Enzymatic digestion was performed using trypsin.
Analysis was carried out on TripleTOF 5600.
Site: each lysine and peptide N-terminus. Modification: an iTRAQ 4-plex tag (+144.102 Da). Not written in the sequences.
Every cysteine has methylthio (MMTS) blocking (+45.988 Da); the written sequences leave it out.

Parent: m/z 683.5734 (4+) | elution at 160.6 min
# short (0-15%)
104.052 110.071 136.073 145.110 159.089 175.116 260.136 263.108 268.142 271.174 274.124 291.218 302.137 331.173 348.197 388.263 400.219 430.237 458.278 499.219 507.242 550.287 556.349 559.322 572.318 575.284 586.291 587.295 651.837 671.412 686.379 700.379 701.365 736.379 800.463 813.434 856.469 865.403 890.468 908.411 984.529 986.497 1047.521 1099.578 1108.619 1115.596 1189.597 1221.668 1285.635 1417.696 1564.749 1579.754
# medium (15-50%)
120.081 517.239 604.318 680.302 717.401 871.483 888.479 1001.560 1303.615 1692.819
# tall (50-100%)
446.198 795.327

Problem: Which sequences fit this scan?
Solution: DADAYDLMGAFDWDQRPQGFRI, almost certain

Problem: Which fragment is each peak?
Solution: b6 (795.327), b3 (446.198), b4 (517.239), y6 (717.401), y8 (1001.560), F immonium (120.081), y14 (1692.819), b5 (680.302), b7 (908.411), b1 (260.136), y8-NH3 (984.529), b2 (331.173), y9-NH3++ (550.287), W immonium (159.089), y11 (1417.696), y7-NH3 (856.469), y10-NH3 (1285.635), Y immonium (136.073), y12 (1564.749), y2-NH3 (271.174), tag ion (145.110), M immonium (104.052), b4-H2O (499.219), y6-NH3 (700.379), y10++ (651.837)